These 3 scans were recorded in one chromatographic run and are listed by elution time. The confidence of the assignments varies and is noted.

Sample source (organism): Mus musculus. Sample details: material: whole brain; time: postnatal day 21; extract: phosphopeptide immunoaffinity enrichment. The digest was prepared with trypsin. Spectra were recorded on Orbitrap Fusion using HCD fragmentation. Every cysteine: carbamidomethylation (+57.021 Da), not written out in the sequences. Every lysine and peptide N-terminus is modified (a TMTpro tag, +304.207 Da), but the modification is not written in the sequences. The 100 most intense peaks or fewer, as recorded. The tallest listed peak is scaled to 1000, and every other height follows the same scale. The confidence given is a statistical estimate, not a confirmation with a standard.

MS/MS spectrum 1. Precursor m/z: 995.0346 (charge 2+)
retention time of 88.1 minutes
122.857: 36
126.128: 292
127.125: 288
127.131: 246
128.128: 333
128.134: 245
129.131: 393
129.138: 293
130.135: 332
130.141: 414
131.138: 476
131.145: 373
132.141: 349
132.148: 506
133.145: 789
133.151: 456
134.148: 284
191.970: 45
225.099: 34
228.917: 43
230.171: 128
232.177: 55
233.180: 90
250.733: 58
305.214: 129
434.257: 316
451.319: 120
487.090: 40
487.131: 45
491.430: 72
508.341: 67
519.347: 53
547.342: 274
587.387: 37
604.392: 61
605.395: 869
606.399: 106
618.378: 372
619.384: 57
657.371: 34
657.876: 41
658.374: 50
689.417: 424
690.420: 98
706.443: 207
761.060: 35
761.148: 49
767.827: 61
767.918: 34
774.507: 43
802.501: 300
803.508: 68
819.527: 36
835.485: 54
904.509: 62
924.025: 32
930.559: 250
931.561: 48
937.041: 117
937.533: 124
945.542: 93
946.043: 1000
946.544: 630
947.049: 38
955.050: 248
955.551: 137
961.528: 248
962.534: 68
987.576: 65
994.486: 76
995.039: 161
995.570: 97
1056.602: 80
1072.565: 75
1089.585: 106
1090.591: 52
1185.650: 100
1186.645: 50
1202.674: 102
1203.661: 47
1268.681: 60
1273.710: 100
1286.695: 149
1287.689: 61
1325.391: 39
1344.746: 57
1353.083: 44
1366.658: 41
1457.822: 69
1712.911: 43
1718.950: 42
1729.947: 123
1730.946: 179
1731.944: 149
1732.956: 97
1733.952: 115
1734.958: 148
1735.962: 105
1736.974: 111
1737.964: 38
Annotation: 451.319 is y1 +K, 508.341 is y2 +G, 605.395 is y3 +P, 706.443 is y4 +T, 835.485 is y5 +E, 434.257 is b1 +E, 547.342 is b2 +L, 618.378 is b3 +A, 689.417 is b4 +A, 802.501 is b5 +L, 930.559 is b6 +Q, 987.576 is b7 +G, 587.387 is y3-H2O, 904.509 is y6-H3PO4, 961.528 is y7-H3PO4, 1089.585 is y8-H3PO4, 1202.674 is y9-H3PO4, 1273.710 is y10-H3PO4, 1344.746 is y11-H3PO4, 1457.822 is y12-H3PO4, 1056.602 is b8-H3PO4, 1185.650 is b9-H3PO4, 1286.695 is b10-H3PO4, 1366.658 is b10-H2O, 519.347 is a2, 774.507 is a5, 946.043 is parent-H3PO4++, 305.214 is intact tag, 126.128 is reporter ion, 127.125 is reporter ion, 127.131 is reporter ion, 128.128 is reporter ion, 128.134 is reporter ion, 129.131 is reporter ion, 129.138 is reporter ion, 130.135 is reporter ion, 130.141 is reporter ion, 131.138 is reporter ion, 131.145 is reporter ion, 132.141 is reporter ion, 132.148 is reporter ion, 133.145 is reporter ion, 133.151 is reporter ion, 134.148 is reporter ion, 606.399 is y3 isotope, 619.384 is b3 isotope, 690.420 is b4 isotope, 803.508 is b5 isotope, 931.561 is b6 isotope, 946.544 is parent-H3PO4++ isotope, 947.049 is parent-H3PO4++ 2nd isotope, 962.534 is y7-H3PO4 isotope, 1090.591 is y8-H3PO4 isotope, 1186.645 is b9-H3PO4 isotope, 1287.689 is b10-H3PO4 isotope
Candidate: ELAALQGS[Phospho]ETPGK (secure, 99%)
Modified residues: phosphorylation on S8
Precursor neutral mass: 1988.055 Da

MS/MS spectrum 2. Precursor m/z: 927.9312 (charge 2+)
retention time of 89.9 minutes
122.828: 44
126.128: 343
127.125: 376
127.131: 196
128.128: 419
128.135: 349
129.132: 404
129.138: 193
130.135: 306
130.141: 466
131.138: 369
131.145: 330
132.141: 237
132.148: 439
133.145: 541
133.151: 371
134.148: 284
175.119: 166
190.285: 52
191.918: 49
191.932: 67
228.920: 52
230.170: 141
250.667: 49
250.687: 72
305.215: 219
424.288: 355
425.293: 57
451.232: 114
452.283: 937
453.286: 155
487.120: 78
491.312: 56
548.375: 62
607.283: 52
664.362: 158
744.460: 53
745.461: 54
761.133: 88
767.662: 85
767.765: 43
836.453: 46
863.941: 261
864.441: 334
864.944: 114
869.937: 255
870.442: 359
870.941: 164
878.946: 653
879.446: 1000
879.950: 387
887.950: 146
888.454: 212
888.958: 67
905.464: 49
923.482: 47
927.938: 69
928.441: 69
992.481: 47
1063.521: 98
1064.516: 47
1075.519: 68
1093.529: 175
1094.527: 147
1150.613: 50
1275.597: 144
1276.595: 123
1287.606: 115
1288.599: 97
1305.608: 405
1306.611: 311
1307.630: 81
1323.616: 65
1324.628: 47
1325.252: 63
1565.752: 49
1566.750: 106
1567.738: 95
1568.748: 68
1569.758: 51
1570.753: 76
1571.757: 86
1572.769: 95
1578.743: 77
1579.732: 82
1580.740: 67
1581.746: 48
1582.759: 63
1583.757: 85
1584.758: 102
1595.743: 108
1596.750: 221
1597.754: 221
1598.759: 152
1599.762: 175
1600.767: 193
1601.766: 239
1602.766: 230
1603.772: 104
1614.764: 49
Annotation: 175.119 is y1 +R, 451.232 is y3 +FE, 452.283 is b1 +F, 664.362 is b3 +PD, 836.453 is b5 +TA, 923.482 is b6 +S, 1150.613 is b8 +VQ, 607.283 is y5-H3PO4, 992.481 is y9-H3PO4, 1093.529 is y10-H3PO4, 1305.608 is y12-H3PO4, 905.464 is b6-H2O, 1582.759 is b12-H3PO4, 424.288 is a1, 878.946 is parent-H3PO4++, 927.938 is parent++, 305.215 is intact tag, 126.128 is reporter ion, 127.125 is reporter ion, 127.131 is reporter ion, 128.128 is reporter ion, 128.135 is reporter ion, 129.132 is reporter ion, 129.138 is reporter ion, 130.135 is reporter ion, 130.141 is reporter ion, 131.138 is reporter ion, 131.145 is reporter ion, 132.141 is reporter ion, 132.148 is reporter ion, 133.145 is reporter ion, 133.151 is reporter ion, 134.148 is reporter ion, 425.293 is a1 isotope, 453.286 is b1 isotope, 879.446 is parent-H3PO4++ isotope, 879.950 is parent-H3PO4++ 2nd isotope, 928.441 is parent++ isotope, 1094.527 is y10-H3PO4 isotope, 1306.611 is y12-H3PO4 isotope, 1583.757 is b12-H3PO4 isotope, 1584.758 is b12-H3PO4 2nd isotope
Candidate: FPDTASVQSS[Phospho]FER (uncertain, 60%) / FPDTASVQS[Phospho]SFER (uncertain, 40%)
Positional isomers that this scan does not fully resolve.
Precursor neutral mass: 1853.848 Da

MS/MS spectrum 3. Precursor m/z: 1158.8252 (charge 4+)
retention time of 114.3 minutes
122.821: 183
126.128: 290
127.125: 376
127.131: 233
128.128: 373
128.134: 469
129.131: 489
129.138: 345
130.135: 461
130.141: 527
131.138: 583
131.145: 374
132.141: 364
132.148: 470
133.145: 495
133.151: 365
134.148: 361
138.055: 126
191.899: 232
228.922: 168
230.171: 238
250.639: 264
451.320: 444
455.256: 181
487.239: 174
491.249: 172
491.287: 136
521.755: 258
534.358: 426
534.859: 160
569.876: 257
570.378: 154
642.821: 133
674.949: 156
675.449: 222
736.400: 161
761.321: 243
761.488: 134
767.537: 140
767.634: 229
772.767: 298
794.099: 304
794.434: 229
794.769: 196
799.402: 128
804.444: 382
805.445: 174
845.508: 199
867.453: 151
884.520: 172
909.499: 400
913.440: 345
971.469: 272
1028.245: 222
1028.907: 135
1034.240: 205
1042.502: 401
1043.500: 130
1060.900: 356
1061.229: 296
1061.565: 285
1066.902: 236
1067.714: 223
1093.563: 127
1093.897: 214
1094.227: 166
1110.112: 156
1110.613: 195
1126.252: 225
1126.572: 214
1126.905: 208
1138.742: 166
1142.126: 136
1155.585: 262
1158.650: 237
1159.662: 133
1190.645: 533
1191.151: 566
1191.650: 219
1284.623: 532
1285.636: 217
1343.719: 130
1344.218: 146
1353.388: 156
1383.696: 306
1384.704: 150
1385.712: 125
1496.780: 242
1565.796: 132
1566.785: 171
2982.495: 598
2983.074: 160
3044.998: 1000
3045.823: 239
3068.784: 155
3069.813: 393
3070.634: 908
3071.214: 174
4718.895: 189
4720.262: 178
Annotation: 451.320 is y1 +K, 1067.714 is y4 +PSK, 534.358 is y4++, 1138.742 is y5 +A, 569.876 is y5++, 674.949 is y7++ +PI, 799.402 is b4, 913.440 is b5 +N, 1565.796 is b12, 126.128 is reporter ion, 127.125 is reporter ion, 127.131 is reporter ion, 128.128 is reporter ion, 128.134 is reporter ion, 129.131 is reporter ion, 129.138 is reporter ion, 130.135 is reporter ion, 130.141 is reporter ion, 131.138 is reporter ion, 131.145 is reporter ion, 132.141 is reporter ion, 132.148 is reporter ion, 133.145 is reporter ion, 133.151 is reporter ion, 134.148 is reporter ion, 534.859 is y4++ isotope, 570.378 is y5++ isotope, 675.449 is y7++ isotope
Candidate: YMAENPTAGVVQEEEEDNLEYDS[Phospho]DGNPIAPSKK (uncertain, 50%) / YMAENPTAGVVQEEEEDNLEY[Phospho]DSDGNPIAPSKK (uncertain, 40%)
Positional isomers that this scan does not fully resolve.
Precursor neutral mass: 4631.272 Da